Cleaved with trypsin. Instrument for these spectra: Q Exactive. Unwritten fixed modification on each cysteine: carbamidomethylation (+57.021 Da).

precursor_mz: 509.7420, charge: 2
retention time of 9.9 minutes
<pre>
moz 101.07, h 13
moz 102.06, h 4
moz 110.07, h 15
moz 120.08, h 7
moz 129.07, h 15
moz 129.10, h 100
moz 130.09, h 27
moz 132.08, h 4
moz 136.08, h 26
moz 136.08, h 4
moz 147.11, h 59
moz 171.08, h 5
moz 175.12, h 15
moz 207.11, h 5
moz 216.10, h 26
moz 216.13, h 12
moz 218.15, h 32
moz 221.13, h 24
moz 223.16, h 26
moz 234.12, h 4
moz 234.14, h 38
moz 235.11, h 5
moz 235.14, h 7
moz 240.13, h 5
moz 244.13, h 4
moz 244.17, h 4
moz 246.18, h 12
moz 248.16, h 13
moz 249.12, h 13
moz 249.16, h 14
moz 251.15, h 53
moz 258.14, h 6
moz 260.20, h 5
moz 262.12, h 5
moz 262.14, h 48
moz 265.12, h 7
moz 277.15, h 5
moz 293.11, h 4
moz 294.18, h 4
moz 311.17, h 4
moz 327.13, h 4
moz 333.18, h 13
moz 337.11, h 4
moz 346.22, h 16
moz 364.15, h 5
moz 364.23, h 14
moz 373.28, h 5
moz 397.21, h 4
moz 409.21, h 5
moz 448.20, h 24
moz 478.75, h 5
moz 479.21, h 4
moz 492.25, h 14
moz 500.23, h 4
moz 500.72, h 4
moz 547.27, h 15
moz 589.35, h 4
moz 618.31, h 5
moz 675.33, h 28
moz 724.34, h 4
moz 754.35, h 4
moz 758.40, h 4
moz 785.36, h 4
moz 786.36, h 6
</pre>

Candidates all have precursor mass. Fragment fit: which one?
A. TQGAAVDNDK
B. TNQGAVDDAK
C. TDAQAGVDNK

B, i.e. TNQGAVDDAK.

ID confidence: 0.99
Assigned peaks: 101.07: immonium Q; 129.10: y1-18; 130.09: y1-17; 147.11: y1; 216.10: b2; 218.15: y2; 327.13: b3-17; 333.18: y3; 448.20: y4; 547.27: y5; 618.31: y6; 675.33: y7; 786.36: y8-17